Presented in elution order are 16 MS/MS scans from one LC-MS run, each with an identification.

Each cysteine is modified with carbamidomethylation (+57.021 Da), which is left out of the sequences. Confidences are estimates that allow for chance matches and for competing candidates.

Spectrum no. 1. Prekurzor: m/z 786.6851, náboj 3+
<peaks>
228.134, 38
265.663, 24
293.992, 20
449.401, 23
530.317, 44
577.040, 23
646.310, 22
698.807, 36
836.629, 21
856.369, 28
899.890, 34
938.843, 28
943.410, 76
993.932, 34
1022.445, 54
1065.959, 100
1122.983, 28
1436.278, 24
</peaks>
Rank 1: INSGTSSTVDTDDEYQDGAARR (very likely, 90%)
Modified residues: none
Elemental formula: C93H148N30O42
Cleavages seen: 9 of 21
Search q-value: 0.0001
Taxon: Chaetomium thermophilum
Fragment matches: 530.317 is y5 | 265.663 is y5 2+ | 698.807 is y12 2+ | 856.369 is y15 2+ | 899.890 is y16 2+ | 943.410 is y17 2+ | 993.932 is y18 2+ | 1022.445 is y19 2+ | 1065.959 is y20 2+ | 1122.983 is y21 2+ | 228.134 is b2

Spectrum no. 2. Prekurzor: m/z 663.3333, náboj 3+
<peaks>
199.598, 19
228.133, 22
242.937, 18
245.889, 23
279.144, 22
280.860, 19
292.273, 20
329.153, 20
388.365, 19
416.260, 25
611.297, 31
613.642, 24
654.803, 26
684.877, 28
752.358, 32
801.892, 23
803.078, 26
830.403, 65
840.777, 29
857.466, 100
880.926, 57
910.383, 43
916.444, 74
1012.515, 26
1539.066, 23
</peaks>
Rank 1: GVATGVAGREGKEEQEWGK (very likely, 90%)
Modified residues: none
Elemental formula: C84H134N26O30
Cleavages seen: 5 of 18
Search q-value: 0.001
Taxon: Chaetomium thermophilum
Fragment matches: 752.358 is y13 2+ | 801.892 is y14 2+ | 830.403 is y15 2+ | 880.926 is y16 2+ | 916.444 is y17 2+ | 611.297 is y17 3+ | 228.133 is b3

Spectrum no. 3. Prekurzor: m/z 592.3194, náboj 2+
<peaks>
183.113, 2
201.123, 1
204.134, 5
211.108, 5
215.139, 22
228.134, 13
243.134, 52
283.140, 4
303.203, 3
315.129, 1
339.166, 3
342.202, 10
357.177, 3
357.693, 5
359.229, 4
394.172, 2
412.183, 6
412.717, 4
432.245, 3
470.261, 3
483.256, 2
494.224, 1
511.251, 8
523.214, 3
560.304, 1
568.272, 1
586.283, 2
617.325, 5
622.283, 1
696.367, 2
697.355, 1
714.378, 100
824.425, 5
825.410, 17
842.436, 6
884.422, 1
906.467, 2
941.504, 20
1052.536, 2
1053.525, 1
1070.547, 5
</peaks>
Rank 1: IEVQPGQEVGK (near certain, 99%)
Modified residues: none
Elemental formula: C51H86N14O18
Cleavages seen: 9 of 10
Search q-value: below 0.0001
Taxon: Chaetomium thermophilum
Fragment matches: 204.134 is y2 | 303.203 is y3 | 432.245 is y4 | 560.304 is y5 | 617.325 is y6 | 714.378 is y7 | 357.693 is y7 2+ | 842.436 is y8 | 941.504 is y9 | 1070.547 is y10 | 243.134 is b2 | 342.202 is b3 | 470.261 is b4 | 696.367 is y7-H2O | 697.355 is y7-NH3 | 824.425 is y8-H2O | 825.410 is y8-NH3 | 412.717 is y8-H2O 2+ | 1052.536 is y10-H2O | 1053.525 is y10-NH3 | 215.139 is a2 | 228.134 is int. VQ | 283.140 is int. QPG | 315.129 is int. GQE | 339.166 is int. EVQ-H2O | 357.177 is int. EVQ | 412.183 is int. PGQE | 511.251 is int. PGQEV | 568.272 is int. PGQEVG

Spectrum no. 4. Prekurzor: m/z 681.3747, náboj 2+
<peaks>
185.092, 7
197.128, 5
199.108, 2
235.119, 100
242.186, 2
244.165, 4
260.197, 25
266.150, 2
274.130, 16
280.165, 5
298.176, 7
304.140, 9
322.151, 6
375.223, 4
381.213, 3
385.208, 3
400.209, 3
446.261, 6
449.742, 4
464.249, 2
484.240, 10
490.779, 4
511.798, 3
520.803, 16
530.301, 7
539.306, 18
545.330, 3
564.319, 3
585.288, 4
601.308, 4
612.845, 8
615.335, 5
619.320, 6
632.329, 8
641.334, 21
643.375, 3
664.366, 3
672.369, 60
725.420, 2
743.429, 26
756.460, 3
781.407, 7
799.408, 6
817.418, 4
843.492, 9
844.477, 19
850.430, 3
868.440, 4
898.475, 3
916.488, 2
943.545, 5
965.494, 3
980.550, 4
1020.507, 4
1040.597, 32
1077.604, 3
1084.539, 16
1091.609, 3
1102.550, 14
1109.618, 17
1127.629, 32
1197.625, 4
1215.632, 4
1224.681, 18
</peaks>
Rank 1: HPSPVTPTVADLK (near certain, 99%)
Modified residues: none
Elemental formula: C61H100N16O19
Cleavages seen: 11 of 12
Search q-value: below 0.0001
Taxon: Chaetomium thermophilum
Fragment matches: 260.197 is y2 | 375.223 is y3 | 446.261 is y4 | 545.330 is y5 | 743.429 is y7 | 844.477 is y8 | 943.545 is y9 | 1040.597 is y10 | 520.803 is y10 2+ | 1127.629 is y11 | 564.319 is y11 2+ | 1224.681 is y12 | 612.845 is y12 2+ | 235.119 is b2 | 322.151 is b3 | 619.320 is b6 | 817.418 is b8 | 916.488 is b9 | 1102.550 is b11 | 1215.632 is b12 | 242.186 is y2-H2O | 725.420 is y7-H2O | 511.798 is y10-H2O 2+ | 1109.618 is y11-H2O | 304.140 is b3-H2O | 601.308 is b6-H2O | 799.408 is b8-H2O | 400.209 is b8-H2O 2+ | 898.475 is b9-H2O | 449.742 is b9-H2O 2+ | 1084.539 is b11-H2O | 1197.625 is b12-H2O | 672.369 is parent-H2O 2+ | 185.092 is int. PS | 197.128 is int. PV | 199.108 is int. TP | 280.165 is int. PVT-H2O | 298.176 is int. PVT | 381.213 is int. PSPV | 385.208 is int. SPVT | 484.240 is int. PTVAD

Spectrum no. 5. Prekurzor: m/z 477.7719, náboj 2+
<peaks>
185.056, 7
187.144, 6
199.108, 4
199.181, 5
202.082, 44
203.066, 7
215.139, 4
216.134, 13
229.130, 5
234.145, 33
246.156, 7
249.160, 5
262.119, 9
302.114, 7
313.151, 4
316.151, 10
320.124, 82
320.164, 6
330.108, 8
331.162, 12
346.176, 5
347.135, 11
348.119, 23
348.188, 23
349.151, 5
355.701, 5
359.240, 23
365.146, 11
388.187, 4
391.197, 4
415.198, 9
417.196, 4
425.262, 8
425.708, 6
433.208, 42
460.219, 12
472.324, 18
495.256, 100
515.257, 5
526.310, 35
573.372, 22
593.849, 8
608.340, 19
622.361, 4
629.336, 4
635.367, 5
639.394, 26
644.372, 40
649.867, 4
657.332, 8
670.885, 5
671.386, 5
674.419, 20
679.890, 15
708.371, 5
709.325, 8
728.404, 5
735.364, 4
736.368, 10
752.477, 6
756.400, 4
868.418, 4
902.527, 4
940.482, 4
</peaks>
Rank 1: SDLLTLHR (very likely, 90%)
Modified residues: none
Elemental formula: C41H71N13O13
Cleavages seen: 4 of 7
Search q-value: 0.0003
Taxon: Chaetomium thermophilum
Fragment matches: 425.262 is y3 | 526.310 is y4 | 639.394 is y5 | 752.477 is y6 | 203.066 is b2 | 316.151 is b3 | 185.056 is b2-H2O

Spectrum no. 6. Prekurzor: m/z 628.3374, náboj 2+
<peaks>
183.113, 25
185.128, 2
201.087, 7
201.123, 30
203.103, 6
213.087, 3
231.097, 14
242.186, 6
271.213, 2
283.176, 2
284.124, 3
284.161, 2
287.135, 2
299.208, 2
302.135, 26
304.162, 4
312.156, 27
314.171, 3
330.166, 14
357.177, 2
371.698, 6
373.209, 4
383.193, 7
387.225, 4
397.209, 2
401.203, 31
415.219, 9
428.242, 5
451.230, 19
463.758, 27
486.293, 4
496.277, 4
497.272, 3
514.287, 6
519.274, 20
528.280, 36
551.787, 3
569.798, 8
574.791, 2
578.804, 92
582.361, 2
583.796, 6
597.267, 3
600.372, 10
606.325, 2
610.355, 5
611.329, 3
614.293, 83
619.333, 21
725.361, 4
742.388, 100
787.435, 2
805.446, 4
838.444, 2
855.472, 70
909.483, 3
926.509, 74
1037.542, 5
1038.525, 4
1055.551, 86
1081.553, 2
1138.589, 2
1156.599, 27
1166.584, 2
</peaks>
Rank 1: VTEALKYFER (near certain, 99%)
Modified residues: none
Elemental formula: C58H90N14O17
Cleavages seen: 9 of 9
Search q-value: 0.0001
Taxon: Chaetomium thermophilum
Fragment matches: 304.162 is y2 | 451.230 is y3 | 614.293 is y4 | 742.388 is y5 | 371.698 is y5 2+ | 855.472 is y6 | 428.242 is y6 2+ | 926.509 is y7 | 463.758 is y7 2+ | 1055.551 is y8 | 528.280 is y8 2+ | 1156.599 is y9 | 578.804 is y9 2+ | 201.123 is b2 | 330.166 is b3 | 401.203 is b4 | 514.287 is b5 | 805.446 is b7 | 1081.553 is b9 | 287.135 is y2-NH3 | 597.267 is y4-NH3 | 725.361 is y5-NH3 | 838.444 is y6-NH3 | 909.483 is y7-NH3 | 1037.542 is y8-H2O | 1038.525 is y8-NH3 | 519.274 is y8-H2O 2+ | 1138.589 is y9-H2O | 569.798 is y9-H2O 2+ | 183.113 is b2-H2O | 312.156 is b3-H2O | 383.193 is b4-H2O | 496.277 is b5-H2O | 787.435 is b7-H2O | 373.209 is a4 | 486.293 is a5 | 619.333 is parent-H2O 2+ | 185.128 is int. AL | 201.087 is int. EA | 203.103 is int. TE-CO | 213.087 is int. TE-H2O | 231.097 is int. TE | 242.186 is int. LK | 284.124 is int. TEA-H2O | 302.135 is int. TEA | 314.171 is int. EAL | 415.219 is int. TEAL

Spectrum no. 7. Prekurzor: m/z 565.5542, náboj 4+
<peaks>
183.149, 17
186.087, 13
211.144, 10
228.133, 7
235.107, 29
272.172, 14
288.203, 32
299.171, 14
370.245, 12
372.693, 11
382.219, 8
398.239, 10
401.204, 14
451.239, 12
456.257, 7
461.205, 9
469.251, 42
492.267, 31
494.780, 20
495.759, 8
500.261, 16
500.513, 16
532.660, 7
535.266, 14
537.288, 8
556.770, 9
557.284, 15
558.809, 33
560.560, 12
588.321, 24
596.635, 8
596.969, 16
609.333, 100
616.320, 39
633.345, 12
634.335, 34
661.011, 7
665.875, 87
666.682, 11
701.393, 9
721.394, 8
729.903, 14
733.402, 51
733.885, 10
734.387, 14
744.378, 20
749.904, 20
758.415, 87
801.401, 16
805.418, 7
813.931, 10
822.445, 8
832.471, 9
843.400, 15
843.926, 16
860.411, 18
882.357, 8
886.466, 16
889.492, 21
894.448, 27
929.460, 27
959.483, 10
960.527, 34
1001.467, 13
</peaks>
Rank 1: RPGASFQGQLTQSISQRLER (near certain, 99%)
Modified residues: none
Elemental formula: C95H159N33O31
Cleavages seen: 10 of 19
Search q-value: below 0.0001
Taxon: Chaetomium thermophilum
Fragment matches: 494.780 is y8 2+ | 558.809 is y9 2+ | 609.333 is y10 2+ | 665.875 is y11 2+ | 729.903 is y12 2+ | 758.415 is y13 2+ | 822.445 is y14 2+ | 382.219 is b4 | 469.251 is b5 | 616.320 is b6 | 744.378 is b7 | 372.693 is b7 2+ | 801.401 is b8 | 401.204 is b8 2+ | 929.460 is b9 | 843.926 is b16 2+ | 721.394 is y12-NH3 2+ | 749.904 is y13-NH3 2+ | 813.931 is y14-NH3 2+ | 451.239 is b5-H2O | 588.321 is a6 | 186.087 is int. QG | 235.107 is int. SF | 299.171 is int. GQL

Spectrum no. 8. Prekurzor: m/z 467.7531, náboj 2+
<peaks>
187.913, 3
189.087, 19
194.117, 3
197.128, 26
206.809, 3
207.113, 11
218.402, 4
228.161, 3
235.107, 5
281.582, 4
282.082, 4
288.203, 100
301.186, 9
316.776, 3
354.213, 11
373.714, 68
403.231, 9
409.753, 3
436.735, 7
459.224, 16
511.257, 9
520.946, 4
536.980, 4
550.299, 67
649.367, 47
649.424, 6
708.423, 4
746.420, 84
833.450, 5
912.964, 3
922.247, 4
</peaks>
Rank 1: TSPVFDLR (near certain, 99%)
Modified residues: none
Elemental formula: C42H67N11O13
Cleavages seen: 6 of 7
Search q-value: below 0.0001
Taxon: Chaetomium thermophilum
Fragment matches: 288.203 is y2 | 403.231 is y3 | 550.299 is y4 | 649.367 is y5 | 746.420 is y6 | 373.714 is y6 2+ | 833.450 is y7 | 189.087 is b2 | 197.128 is int. PV | 459.224 is int. PVFD

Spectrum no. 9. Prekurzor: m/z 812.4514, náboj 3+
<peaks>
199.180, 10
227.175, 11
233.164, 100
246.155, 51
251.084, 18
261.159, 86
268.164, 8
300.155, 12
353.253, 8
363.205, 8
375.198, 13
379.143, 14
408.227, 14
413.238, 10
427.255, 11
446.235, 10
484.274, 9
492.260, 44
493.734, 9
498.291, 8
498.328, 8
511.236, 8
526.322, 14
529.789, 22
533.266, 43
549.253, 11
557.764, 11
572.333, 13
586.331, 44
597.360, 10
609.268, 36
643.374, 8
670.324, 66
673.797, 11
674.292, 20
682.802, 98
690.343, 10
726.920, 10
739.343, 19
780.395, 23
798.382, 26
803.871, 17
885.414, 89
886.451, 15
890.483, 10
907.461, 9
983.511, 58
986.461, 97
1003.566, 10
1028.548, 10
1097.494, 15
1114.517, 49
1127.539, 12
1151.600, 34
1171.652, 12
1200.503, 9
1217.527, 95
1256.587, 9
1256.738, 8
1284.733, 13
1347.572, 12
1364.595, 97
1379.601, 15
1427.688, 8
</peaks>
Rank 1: IPGITLDRHPALPAPPVSQEQAK (very likely, 90%)
Modified residues: none
Elemental formula: C109H179N31O32
Cleavages seen: 7 of 22
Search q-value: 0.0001
Taxon: Chaetomium thermophilum
Fragment matches: 690.343 is y6 | 886.451 is y8 | 983.511 is y9 | 492.260 is y9 2+ | 1151.600 is y11 | 268.164 is b3 | 1003.566 is b9 | 1171.652 is b11 | 586.331 is b11 2+ | 1284.733 is b12 | 726.920 is b14 2+ | 1256.738 is a12

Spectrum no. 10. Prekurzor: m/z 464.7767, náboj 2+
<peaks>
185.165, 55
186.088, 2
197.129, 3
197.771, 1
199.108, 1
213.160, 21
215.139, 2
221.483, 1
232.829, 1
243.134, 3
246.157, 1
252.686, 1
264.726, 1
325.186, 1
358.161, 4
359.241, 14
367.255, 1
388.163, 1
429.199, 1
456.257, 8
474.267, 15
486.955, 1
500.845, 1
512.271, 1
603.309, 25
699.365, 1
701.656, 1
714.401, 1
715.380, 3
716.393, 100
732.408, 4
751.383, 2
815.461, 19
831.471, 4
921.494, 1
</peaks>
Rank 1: IVLEDLAR (near certain, 99%)
Modified residues: none
Elemental formula: C41H73N11O13
Cleavages seen: 6 of 7
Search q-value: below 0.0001
Taxon: Chaetomium thermophilum
Fragment matches: 246.157 is y2 | 359.241 is y3 | 474.267 is y4 | 603.309 is y5 | 716.393 is y6 | 815.461 is y7 | 213.160 is b2 | 456.257 is y4-H2O | 699.365 is y6-NH3 | 185.165 is a2 | 215.139 is int. LE-CO | 243.134 is int. LE | 358.161 is int. LED | 429.199 is int. EDLA

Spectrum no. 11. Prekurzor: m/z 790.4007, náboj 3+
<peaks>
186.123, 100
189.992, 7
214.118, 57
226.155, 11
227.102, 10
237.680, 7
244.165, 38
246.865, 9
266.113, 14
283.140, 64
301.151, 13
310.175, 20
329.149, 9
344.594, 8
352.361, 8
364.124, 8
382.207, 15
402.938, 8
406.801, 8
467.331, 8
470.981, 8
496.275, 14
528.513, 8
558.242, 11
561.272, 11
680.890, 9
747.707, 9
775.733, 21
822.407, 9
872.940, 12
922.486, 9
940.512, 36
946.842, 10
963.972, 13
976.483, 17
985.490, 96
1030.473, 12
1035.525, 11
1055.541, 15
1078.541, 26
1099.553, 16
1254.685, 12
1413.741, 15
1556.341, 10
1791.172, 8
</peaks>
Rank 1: NVSVPETTETGAKDPFSISVYK (very likely, 90%)
Modified residues: none
Elemental formula: C105H165N25O37
Cleavages seen: 7 of 21
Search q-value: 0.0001
Taxon: Chaetomium thermophilum
Fragment matches: 310.175 is y2 | 496.275 is y4 | 940.512 is y8 | 1055.541 is y9 | 985.490 is y18 2+ | 1078.541 is y20 2+ | 214.118 is b2 | 301.151 is b3 | 976.483 is y18-H2O 2+ | 283.140 is b3-H2O | 382.207 is b4-H2O | 186.123 is a2 | 227.102 is int. PE | 558.242 is int. PETTE

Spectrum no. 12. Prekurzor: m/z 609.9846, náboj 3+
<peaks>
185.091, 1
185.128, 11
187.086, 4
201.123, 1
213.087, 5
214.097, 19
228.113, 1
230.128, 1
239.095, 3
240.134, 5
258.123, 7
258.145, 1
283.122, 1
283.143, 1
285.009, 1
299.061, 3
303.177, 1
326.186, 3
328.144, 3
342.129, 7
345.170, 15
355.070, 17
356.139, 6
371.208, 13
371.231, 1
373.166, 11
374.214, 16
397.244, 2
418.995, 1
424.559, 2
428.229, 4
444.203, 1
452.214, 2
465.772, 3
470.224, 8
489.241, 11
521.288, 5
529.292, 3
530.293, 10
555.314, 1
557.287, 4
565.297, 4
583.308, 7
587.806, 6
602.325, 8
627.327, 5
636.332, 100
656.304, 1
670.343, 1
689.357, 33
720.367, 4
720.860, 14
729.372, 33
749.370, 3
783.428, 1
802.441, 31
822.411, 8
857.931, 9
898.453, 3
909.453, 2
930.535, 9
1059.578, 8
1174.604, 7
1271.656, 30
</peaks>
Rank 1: LAWWPDEKLSLDAQR (near certain, 99%)
Modified residues: none
Elemental formula: C84H126N22O24
Cleavages seen: 13 of 14
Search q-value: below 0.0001
Taxon: Chaetomium thermophilum
Fragment matches: 303.177 is y2 | 374.214 is y3 | 489.241 is y4 | 602.325 is y5 | 689.357 is y6 | 802.441 is y7 | 930.535 is y8 | 465.772 is y8 2+ | 1059.578 is y9 | 530.293 is y9 2+ | 1174.604 is y10 | 587.806 is y10 2+ | 1271.656 is y11 | 636.332 is y11 2+ | 729.372 is y12 2+ | 822.411 is y13 2+ | 857.931 is y14 2+ | 185.128 is b2 | 371.208 is b3 | 557.287 is b4 | 521.288 is y9-H2O 2+ | 627.327 is y11-H2O 2+ | 720.367 is y12-H2O 2+ | 720.860 is y12-NH3 2+ | 529.292 is a4 | 185.091 is int. PD-CO | 201.123 is int. LS | 213.087 is int. PD | 230.128 is int. AW-CO | 240.134 is int. EK-H2O | 258.123 is int. AW | 258.145 is int. EK | 342.129 is int. PDE | 345.170 is int. WW-CO | 371.231 is int. EKL | 373.166 is int. WW | 444.203 is int. AWW | 470.224 is int. PDEK | 583.308 is int. PDEKL | 670.343 is int. PDEKLS

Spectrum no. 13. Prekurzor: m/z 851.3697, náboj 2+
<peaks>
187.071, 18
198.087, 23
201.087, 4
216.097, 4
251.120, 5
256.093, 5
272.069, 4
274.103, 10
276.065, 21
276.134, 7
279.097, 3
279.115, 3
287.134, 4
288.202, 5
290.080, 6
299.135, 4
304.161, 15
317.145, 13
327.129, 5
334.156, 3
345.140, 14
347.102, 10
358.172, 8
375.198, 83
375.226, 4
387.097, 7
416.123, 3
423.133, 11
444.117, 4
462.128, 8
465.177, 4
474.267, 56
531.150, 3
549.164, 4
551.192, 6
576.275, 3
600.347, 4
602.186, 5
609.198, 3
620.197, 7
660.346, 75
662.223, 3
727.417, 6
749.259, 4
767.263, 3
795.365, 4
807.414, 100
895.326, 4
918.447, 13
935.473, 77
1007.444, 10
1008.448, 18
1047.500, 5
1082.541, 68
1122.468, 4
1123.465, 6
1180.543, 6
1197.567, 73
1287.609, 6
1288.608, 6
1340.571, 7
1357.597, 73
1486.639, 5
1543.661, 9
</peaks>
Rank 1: ASGECDFQFWVAER (near certain, 99%)
Modified residues: only the fixed ones
Elemental formula: C75H104N20O24S
Cleavages seen: 11 of 13
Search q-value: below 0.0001
Taxon: Chaetomium thermophilum
Fragment matches: 304.161 is y2 | 375.198 is y3 | 474.267 is y4 | 660.346 is y5 | 807.414 is y6 | 935.473 is y7 | 1082.541 is y8 | 1197.567 is y9 | 1357.597 is y10 | 1486.639 is y11 | 1543.661 is y12 | 216.097 is b3 | 345.140 is b4 | 620.197 is b6 | 767.263 is b7 | 895.326 is b8 | 287.134 is y2-NH3 | 358.172 is y3-NH3 | 918.447 is y7-NH3 | 1180.543 is y9-NH3 | 1340.571 is y10-NH3 | 198.087 is b3-H2O | 327.129 is b4-H2O | 602.186 is b6-H2O | 749.259 is b7-H2O | 317.145 is a4 | 187.071 is int. GE | 201.087 is int. AE | 256.093 is int. SGE-H2O | 272.069 is int. EC-H2O | 274.103 is int. SGE | 276.065 is int. CD | 276.134 is int. FQ | 290.080 is int. EC | 334.156 is int. FW | 347.102 is int. GEC | 423.133 is int. CDF | 462.128 is int. GECD | 551.192 is int. CDFQ

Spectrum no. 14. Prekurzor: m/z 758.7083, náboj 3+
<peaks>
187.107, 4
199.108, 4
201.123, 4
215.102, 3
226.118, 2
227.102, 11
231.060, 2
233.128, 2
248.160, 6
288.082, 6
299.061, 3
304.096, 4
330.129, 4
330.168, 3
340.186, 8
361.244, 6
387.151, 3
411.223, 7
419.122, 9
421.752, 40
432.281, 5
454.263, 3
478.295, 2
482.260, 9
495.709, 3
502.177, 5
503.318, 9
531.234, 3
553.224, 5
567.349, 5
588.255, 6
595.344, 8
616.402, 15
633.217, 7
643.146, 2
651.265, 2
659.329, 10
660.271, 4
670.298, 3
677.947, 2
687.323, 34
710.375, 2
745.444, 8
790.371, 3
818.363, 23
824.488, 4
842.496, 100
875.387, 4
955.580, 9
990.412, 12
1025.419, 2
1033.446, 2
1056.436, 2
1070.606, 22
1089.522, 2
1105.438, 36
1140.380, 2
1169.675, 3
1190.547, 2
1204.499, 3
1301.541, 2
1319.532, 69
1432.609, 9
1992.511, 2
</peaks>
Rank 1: MRENGVMGDDVDIPELAALTK (near certain, 99%)
Modified residues: none
Elemental formula: C95H160N26O34S2
Cleavages seen: 16 of 20
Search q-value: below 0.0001
Taxon: Chaetomium thermophilum
Fragment matches: 248.160 is y2 | 361.244 is y3 | 432.281 is y4 | 503.318 is y5 | 616.402 is y6 | 745.444 is y7 | 842.496 is y8 | 421.752 is y8 2+ | 955.580 is y9 | 478.295 is y9 2+ | 1070.606 is y10 | 1169.675 is y11 | 531.234 is b4 | 588.255 is b5 | 687.323 is b6 | 818.363 is b7 | 875.387 is b8 | 990.412 is b9 | 495.709 is b9 2+ | 1105.438 is b10 | 553.224 is b10 2+ | 1204.499 is b11 | 1319.532 is b12 | 660.271 is b12 2+ | 1432.609 is b13 | 824.488 is y8-H2O | 670.298 is b6-NH3 | 651.265 is b12-H2O 2+ | 659.329 is a6 | 790.371 is a7 | 187.107 is int. DV-CO | 199.108 is int. PE-CO | 215.102 is int. DV | 227.102 is int. PE | 231.060 is int. DD | 288.082 is int. GDD | 304.096 is int. MGD | 330.129 is int. DDV | 340.186 is int. IPE | 387.151 is int. GDDV | 411.223 is int. PELA | 419.122 is int. MGDD | 482.260 is int. PELAA | 595.344 is int. PELAAL

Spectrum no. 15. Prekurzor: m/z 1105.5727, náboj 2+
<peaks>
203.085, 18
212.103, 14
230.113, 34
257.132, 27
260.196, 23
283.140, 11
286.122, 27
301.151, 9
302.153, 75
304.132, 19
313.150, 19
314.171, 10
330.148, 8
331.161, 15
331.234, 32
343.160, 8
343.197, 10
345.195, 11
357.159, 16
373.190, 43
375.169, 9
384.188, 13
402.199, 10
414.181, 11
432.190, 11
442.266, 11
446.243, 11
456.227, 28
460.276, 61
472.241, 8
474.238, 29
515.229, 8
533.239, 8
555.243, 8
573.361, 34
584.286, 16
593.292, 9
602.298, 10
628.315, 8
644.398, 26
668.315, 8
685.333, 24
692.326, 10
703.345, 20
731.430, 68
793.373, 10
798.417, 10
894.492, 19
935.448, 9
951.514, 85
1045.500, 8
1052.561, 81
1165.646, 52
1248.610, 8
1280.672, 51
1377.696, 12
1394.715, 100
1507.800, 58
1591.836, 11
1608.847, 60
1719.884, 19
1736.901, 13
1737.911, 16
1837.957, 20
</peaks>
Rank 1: AVMATQTLNDLTGYSAIEAIK (near certain, 99%)
Modified residues: none
Elemental formula: C96H160N24O33S
Cleavages seen: 17 of 20
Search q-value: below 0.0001
Taxon: Chaetomium thermophilum
Fragment matches: 260.196 is y2 | 331.234 is y3 | 460.276 is y4 | 573.361 is y5 | 644.398 is y6 | 731.430 is y7 | 894.492 is y8 | 951.514 is y9 | 1052.561 is y10 | 1165.646 is y11 | 1280.672 is y12 | 1394.715 is y13 | 1507.800 is y14 | 1608.847 is y15 | 1736.901 is y16 | 1837.957 is y17 | 302.153 is b3 | 373.190 is b4 | 474.238 is b5 | 602.298 is b6 | 703.345 is b7 | 1045.500 is b10 | 442.266 is y4-H2O | 1377.696 is y13-NH3 | 1719.884 is y16-NH3 | 456.227 is b5-H2O | 584.286 is b6-H2O | 685.333 is b7-H2O | 798.417 is b8-H2O | 345.195 is a4 | 446.243 is a5 | 203.085 is int. MA | 212.103 is int. TQ-H2O | 230.113 is int. TQ | 283.140 is int. ATQ-H2O | 286.122 is int. MAT-H2O | 301.151 is int. ATQ | 304.132 is int. MAT | 313.150 is int. TQT-H2O | 314.171 is int. AIE | 331.161 is int. TQT | 343.160 is int. LND | 343.197 is int. QTL | 402.199 is int. ATQT | 432.190 is int. MATQ | 1737.911 is y16 isotope

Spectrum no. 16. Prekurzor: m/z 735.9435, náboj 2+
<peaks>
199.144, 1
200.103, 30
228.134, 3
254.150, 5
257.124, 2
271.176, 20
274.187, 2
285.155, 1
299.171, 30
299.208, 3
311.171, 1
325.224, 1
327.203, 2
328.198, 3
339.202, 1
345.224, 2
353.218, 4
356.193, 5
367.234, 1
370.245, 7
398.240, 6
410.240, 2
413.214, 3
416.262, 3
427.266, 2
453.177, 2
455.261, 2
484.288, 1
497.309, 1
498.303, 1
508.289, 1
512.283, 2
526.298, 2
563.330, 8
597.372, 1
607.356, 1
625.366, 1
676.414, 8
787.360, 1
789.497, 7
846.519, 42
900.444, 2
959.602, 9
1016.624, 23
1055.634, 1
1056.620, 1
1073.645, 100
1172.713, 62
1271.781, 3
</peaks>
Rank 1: GAAVVGGIGLLFAAVR (near certain, 99%)
Modified residues: none
Elemental formula: C68H115N19O17
Cleavages seen: 12 of 15
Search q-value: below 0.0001
Taxon: Chaetomium thermophilum
Fragment matches: 274.187 is y2 | 345.224 is y3 | 416.262 is y4 | 563.330 is y5 | 676.414 is y6 | 789.497 is y7 | 846.519 is y8 | 959.602 is y9 | 1016.624 is y10 | 1073.645 is y11 | 1172.713 is y12 | 1271.781 is y13 | 200.103 is b3 | 299.171 is b4 | 398.240 is b5 | 455.261 is b6 | 512.283 is b7 | 625.366 is b8 | 328.198 is y3-NH3 | 1056.620 is y11-NH3 | 607.356 is b8-H2O | 271.176 is a4 | 370.245 is a5 | 427.266 is a6 | 484.288 is a7 | 597.372 is a8 | 199.144 is int. VV | 228.134 is int. GGI | 285.155 is int. GGIG | 327.203 is int. AVVG

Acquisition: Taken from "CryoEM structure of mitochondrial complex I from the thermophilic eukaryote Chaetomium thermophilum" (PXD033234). organism=Thermochaetoides thermophila. Conditions of this sample: material: purified mitochondrial complex I. The sample was digested using trypsin. Instrument = Orbitrap Fusion Lumos; fragmentation = HCD.